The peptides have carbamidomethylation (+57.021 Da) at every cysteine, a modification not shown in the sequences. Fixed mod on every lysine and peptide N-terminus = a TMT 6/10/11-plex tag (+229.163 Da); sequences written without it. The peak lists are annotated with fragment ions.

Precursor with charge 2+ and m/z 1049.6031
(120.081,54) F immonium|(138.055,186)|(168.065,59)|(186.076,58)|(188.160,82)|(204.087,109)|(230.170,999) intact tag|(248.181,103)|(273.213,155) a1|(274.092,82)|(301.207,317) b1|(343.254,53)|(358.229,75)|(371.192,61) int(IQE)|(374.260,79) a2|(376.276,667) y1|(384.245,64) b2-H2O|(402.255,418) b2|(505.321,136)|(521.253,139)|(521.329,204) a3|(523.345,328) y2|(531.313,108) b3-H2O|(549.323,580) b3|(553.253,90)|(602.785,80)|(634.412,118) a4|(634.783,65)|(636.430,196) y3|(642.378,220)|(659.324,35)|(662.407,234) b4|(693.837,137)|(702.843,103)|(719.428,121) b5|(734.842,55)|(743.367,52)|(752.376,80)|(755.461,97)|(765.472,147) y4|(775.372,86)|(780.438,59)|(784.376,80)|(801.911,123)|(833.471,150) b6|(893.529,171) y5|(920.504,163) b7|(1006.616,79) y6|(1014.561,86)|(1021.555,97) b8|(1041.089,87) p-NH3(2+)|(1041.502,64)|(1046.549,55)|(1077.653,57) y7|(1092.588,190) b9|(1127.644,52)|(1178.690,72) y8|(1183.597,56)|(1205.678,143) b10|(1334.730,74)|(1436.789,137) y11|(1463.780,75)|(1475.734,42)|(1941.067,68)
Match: ATFIGNSTAIQELFK
ID confidence: 99%
Mods: only the fixed ones
Chemical formula: C91[13C]8H158N20[15N]2O27
Calculated monoisotopic mass: 2097.1876 Da
Matched intensity: 67%

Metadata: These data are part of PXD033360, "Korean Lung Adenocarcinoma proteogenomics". The analysed material came from Homo sapiens. Cleaved with trypsin. Recorded with HCD fragmentation (instrument: Q Exactive).